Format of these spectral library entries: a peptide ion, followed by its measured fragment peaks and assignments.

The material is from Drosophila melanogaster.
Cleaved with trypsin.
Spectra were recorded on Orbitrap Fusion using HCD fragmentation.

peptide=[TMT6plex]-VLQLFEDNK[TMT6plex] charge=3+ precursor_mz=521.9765
* 570.38 ... 100 = b3
* 120.08 ... 58 = F immonium
* 683.46 ... 56 = b4
* 442.32 ... 34 = b2
* 605.34 ... 34 = y3
* 490.32 ... 32 = y2
* 734.39 ... 30 = y4
* 230.17 ... 30 = intact tag
* 329.24 ... 19 = b1
* 376.27 ... 18 = y1
* 459.35 ... 14
* 716.38 ... 11 = y4-H2O
* 655.47 ... 10 = a4
* 542.38 ... 9 = a3
* 881.45 ... 8 = y5
* 136.08 ... 8
* 301.24 ... 6 = a1
* 830.53 ... 6 = b5
* 543.37 ... 5
* 473.29 ... 5 = y2-NH3
* 249.12 ... 5 = int FE-CO
* 285.69 ... 5
* 277.12 ... 4 = int FE
* 588.32 ... 4 = y3-NH3
* 313.24 ... 4
* 330.27 ... 3
* 729.45 ... 3
* 666.44 ... 3 = b4-NH3
* 717.36 ... 3 = y4-NH3
* 233.16 ... 3
* 701.45 ... 3
* 638.44 ... 2
* 227.07 ... 2
* 802.54 ... 2 = a5
* 587.33 ... 2 = y3-H2O
* 414.33 ... 2 = a2
* 456.34 ... 2
* 569.38 ... 2
* 711.44 ... 2
* 343.25 ... 2
Conf.: 0.99

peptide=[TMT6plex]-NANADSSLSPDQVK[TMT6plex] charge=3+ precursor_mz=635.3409
* 376.27 ... 100 = y1
* 815.48 ... 75 = y5
* 715.36 ... 73 = b5
* 889.42 ... 69 = b7
* 871.41 ... 66 = b7-H2O
* 475.34 ... 57 = y2
* 603.40 ... 53 = y3
* 529.29 ... 51 = b3
* 718.43 ... 44 = y4
* 802.39 ... 36 = b6
* 230.17 ... 33 = intact tag
* 600.33 ... 30 = b4
* 586.37 ... 29 = y3-NH3
* 341.14 ... 26 = int PDQ
* 415.25 ... 23 = b2
* 861.42 ... 23 = a7
* 902.51 ... 21 = y6
* 344.21 ... 21 = b1
* 784.38 ... 20 = b6-H2O
* 213.09 ... 19 = int PD
* 1002.50 ... 13 = b8
* 185.09 ... 13 = int SP
* 408.24 ... 13 = y5(2+)
* 1089.53 ... 11 = b9
* 974.51 ... 10 = a8
* 300.67 ... 10
* 326.67 ... 9
* 572.33 ... 9 = a4
* 278.16 ... 8
* 265.15 ... 8
* 1071.52 ... 7 = b9-H2O
* 701.40 ... 6 = y4-NH3
* 230.11 ... 6
* 698.33 ... 6 = b5-NH3
* 984.49 ... 6 = b8-H2O
* 774.39 ... 6 = a6
* 1061.54 ... 6 = a9
* 853.40 ... 6
* 349.67 ... 6
* 201.12 ... 6 = int SL
Conf.: 0.99

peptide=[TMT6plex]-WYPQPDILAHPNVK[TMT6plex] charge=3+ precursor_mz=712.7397
* 686.44 ... 100 = y4
* 822.41 ... 55
* 579.31 ... 45 = b2
* 709.32 ... 41
* 804.42 ... 38 = b4
* 230.17 ... 37 = intact tag
* 802.44 ... 34
* 689.36 ... 32
* 213.09 ... 30 = int PD
* 376.28 ... 26 = y1
* 1016.50 ... 26 = b6
* 416.25 ... 21 = b1
* 589.39 ... 19 = y3
* 475.23 ... 14
* 475.34 ... 14 = y2
* 398.17 ... 12
* 588.31 ... 11
* 287.13 ... 11
* 901.51 ... 10
* 226.12 ... 10 = int PQ
* 1130.59 ... 9 = b7+i
* 326.17 ... 9 = int PDI
* 1314.71 ... 9 = b9+i
* 1129.59 ... 9 = b7
* 175.12 ... 8
* 1219.57 ... 8
* 1243.68 ... 7
* 403.25 ... 7
* 1034.49 ... 7
* 572.36 ... 6 = y3-NH3
* 794.41 ... 6
* 1313.71 ... 6 = b9
* 270.11 ... 6
* 823.50 ... 6 = y5
* 212.10 ... 5 = int PN
* 681.33 ... 5
* 551.32 ... 5 = a2
* 343.72 ... 5 = y4(2+)
* 298.18 ... 5
* 209.10 ... 5 = int AH
Conf.: 0.99

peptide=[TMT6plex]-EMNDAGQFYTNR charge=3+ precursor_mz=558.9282
* 719.32 ... 100 = b4
* 700.34 ... 39 = y5
* 553.27 ... 37 = y4
* 359.21 ... 22 = b1
* 390.21 ... 22 = y3
* 604.30 ... 22 = b3
* 490.25 ... 19 = b2
* 120.08 ... 17 = F immonium
* 885.42 ... 14 = y7
* 790.36 ... 14 = b5
* 847.38 ... 13 = b6
* 136.08 ... 12 = Y immonium
* 175.12 ... 11 = y1
* 272.13 ... 8 = y2-NH3
* 186.09 ... 8 = int GQ
* 230.17 ... 7 = intact tag
* 868.39 ... 7 = y7-NH3
* 975.44 ... 7 = b7
* 360.16 ... 6
* 647.34 ... 6
* 283.14 ... 6
* 373.18 ... 6 = y3-NH3
* 702.30 ... 6 = b4-NH3
* 828.40 ... 6 = y6
* 289.16 ... 5 = y2
* 811.37 ... 5 = y6-NH3
* 331.22 ... 4 = a1
* 864.41 ... 4
* 231.11 ... 4
* 384.24 ... 4
* 536.25 ... 4 = y9(2+)
* 947.44 ... 4 = a7
* 356.16 ... 4
* 576.30 ... 3 = a3
* 255.11 ... 3
* 158.09 ... 3 = y1-NH3
* 169.06 ... 3
* 535.26 ... 3 = y4-H2O
* 405.70 ... 3 = y6-H2O(2+)
* 462.26 ... 3 = a2
Conf.: 0.99